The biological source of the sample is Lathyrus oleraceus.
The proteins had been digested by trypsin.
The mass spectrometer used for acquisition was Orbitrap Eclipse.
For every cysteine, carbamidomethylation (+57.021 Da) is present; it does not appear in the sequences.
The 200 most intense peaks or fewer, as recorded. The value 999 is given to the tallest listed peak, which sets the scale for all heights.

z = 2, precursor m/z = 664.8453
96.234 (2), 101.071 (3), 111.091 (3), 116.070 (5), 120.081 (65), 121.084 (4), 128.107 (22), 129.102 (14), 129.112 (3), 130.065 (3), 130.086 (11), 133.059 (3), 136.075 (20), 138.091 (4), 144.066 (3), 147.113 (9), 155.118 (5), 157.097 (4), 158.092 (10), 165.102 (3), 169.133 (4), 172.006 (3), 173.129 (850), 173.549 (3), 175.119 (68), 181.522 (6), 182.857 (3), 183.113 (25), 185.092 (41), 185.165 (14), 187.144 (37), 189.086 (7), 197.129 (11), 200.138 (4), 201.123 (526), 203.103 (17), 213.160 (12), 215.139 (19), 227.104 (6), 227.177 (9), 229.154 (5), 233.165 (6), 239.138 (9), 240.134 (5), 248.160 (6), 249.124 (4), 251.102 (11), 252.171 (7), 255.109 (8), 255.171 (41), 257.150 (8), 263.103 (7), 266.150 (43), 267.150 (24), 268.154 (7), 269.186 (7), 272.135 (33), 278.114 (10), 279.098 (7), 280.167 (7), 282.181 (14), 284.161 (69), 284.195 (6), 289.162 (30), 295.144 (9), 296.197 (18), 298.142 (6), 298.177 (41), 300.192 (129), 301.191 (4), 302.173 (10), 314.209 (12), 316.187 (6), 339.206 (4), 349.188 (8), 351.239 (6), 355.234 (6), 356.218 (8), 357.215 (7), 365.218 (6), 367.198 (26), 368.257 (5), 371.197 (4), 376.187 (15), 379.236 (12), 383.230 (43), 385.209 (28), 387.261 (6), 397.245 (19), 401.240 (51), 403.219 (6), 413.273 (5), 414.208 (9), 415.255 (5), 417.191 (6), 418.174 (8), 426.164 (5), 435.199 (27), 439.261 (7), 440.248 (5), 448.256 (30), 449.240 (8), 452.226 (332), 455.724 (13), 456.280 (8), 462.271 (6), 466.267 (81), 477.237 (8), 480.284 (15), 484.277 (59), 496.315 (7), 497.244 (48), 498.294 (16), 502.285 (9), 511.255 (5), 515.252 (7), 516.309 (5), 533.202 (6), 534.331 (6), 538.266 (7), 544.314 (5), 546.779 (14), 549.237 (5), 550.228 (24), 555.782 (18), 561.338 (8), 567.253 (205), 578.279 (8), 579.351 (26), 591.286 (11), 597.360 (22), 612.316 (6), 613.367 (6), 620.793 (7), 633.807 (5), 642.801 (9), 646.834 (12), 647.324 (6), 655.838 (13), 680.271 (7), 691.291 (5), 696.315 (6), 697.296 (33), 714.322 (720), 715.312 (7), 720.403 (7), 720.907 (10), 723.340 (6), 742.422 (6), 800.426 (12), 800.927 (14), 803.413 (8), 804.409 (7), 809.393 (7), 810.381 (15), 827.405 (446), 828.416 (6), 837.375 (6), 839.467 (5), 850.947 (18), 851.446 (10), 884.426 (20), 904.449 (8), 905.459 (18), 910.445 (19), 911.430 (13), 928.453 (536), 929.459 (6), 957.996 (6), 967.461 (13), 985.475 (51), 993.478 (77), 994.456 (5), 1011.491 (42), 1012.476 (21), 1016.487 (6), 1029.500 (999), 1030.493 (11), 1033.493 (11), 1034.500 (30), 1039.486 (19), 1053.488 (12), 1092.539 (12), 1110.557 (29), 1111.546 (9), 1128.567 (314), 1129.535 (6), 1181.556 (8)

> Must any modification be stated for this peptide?
No, there is none to report.

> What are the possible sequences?
SLVTTLFDYNR
How sure: 99%
Also possible: none in contention

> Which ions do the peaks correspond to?
120.081  imm. F
121.084  imm. F isotope
129.112  imm. R
136.075  imm. Y
158.092  y1-NH3+
173.129  a2+
175.119  y1+
183.113  b2-H2O+
185.092  int. TT-H2O
185.165  int. LV-CO
187.144  int. TL-CO
197.129  int. TL-H2O
201.123  b2+
203.103  int. TT
213.160  int. LV
215.139  int. TL
251.102  int. DY-CO
263.103  int. FD
272.135  y2-NH3+
278.114  int. YN
279.098  int. DY
282.181  b3-H2O+
284.161  int. VTT-H2O
289.162  y2+
296.197  int. LVT-H2O
298.177  int. TTL-H2O
300.192  b3+
302.173  int. VTT
314.209  int. LVT
316.187  int. TTL
376.187  int. LFD
383.230  b4-H2O+
401.240  b4+
414.208  y6++
415.255  int. LVTT
426.164  int. FDY
435.199  y3-NH3+
452.226  y3+
455.724  y7-H2O++
477.237  int. TLFD
484.277  b5-H2O+
502.285  b5+
515.252  y8++
549.237  y4-H2O+
550.228  y4-NH3+
555.782  y9-H2O++
567.253  y4+
597.360  b6-H2O+
655.838  precursor-H2O++
696.315  y5-H2O+
697.296  y5-NH3+
714.322  y5+
809.393  y6-H2O+
810.381  y6-NH3+
827.405  y6+
828.416  y6+ isotope
910.445  y7-H2O+
911.430  y7-NH3+
928.453  y7+
929.459  y7+ isotope
1011.491  y8-H2O+
1012.476  y8-NH3+
1029.500  y8+
1110.557  y9-H2O+
1111.546  y9-NH3+
1128.567  y9+

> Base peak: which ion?
The peak at m/z 1029.500 is the ion y8+, which here means the last 8 residues (TTLFDYNR), charge 1+.